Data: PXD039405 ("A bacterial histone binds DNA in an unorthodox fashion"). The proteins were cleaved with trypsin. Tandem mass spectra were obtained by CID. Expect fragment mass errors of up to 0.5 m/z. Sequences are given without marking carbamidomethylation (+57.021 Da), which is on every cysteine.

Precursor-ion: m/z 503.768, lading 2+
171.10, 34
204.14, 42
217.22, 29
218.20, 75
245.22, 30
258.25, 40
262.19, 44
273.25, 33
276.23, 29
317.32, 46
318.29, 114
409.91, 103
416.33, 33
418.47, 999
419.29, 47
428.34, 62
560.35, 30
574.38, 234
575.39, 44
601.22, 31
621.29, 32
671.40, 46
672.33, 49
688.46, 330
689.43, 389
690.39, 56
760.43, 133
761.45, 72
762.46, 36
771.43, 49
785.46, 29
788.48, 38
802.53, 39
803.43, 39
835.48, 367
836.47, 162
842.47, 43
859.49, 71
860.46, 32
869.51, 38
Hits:
* M(ox)GLDGTLVGK	95%
Modifications: oxidation on M1 | Bonds covered: 7 of 9 | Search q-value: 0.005 | From protein: Tol-Pal system protein TolB (tolB, Q6MRB2) | Species: Bdellovibrio bacteriovorus | Precursor neutral mass: 1005.521 Da | Order not shown by the fragments: G5-T6, L7-V8
Matched peaks: {"204.14": "y2", "318.29": "b3", "416.33": "y4", "574.38": "y6", "575.39": "y6 M+1", "671.40": "y7-H2O", "672.33": "y7-NH3", "689.43": "y7", "690.39": "y7 M+1", "802.53": "y8", "803.43": "b8", "859.49": "y9", "860.46": "b9"}